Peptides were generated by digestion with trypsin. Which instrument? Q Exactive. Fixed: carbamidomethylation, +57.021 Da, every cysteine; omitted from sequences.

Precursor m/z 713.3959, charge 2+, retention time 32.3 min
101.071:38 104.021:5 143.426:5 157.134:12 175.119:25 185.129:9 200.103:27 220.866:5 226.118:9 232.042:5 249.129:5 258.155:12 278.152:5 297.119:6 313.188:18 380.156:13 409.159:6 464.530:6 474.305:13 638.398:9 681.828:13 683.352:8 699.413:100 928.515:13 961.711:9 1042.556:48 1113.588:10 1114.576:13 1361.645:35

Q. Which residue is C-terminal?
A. Arginine (R)

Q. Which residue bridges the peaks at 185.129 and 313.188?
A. A residue mass of 128.059, that of glutamine (Q), matches the observed gap of 128.059.

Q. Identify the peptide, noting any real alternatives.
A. LAQANTQPQSVIR
Estimated probability: 0.99
Alternative assignments: none in contention

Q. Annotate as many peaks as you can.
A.
y1 175.119
y4 474.305
y6 699.413
y8 928.515
y9 1042.556
y10 1113.588
b2 185.129
b3 313.188
a2 157.134
internal AQ 200.103
internal QP 226.118
imm. Q 101.071